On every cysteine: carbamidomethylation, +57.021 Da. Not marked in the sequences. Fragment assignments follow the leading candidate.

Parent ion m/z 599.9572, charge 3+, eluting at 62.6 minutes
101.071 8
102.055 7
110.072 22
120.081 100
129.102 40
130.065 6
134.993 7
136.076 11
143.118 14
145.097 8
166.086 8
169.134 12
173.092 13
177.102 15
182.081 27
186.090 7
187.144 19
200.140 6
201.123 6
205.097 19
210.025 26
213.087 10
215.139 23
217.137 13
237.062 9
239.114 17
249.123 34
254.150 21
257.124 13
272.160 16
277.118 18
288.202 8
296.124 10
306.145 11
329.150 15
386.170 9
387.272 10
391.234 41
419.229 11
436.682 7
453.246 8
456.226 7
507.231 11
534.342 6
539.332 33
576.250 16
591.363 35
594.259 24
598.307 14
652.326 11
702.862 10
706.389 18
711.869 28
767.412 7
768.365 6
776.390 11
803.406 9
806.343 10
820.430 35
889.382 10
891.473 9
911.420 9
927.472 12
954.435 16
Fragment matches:
110.072 imm. H
120.081 imm. F
239.114 b2
288.202 y2
387.272 y3
507.231 b5
534.342 y4
576.250 b6-H2O
591.363 y5
594.259 b6
706.389 y6
803.406 y7-NH3
806.343 b8
820.430 y7
889.382 b9-H2O
891.473 y8
Top hit: HTGPNSPDTANDGFVRL - 0.99
Elemental formula: C76H116N24O27 | Calculated mass: 1796.8442 Da | Error: +3.1 ppm | Intensity explained: 33% | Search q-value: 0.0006 | Specificity: one end was not made by the enzyme | Order not fixed by the main ion series: H1-T2, G3-N5, P7-D8, R16-L17

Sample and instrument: Sample from Homo sapiens. The digesting enzyme was chymotrypsin. Measured on Q Exactive Plus (HCD).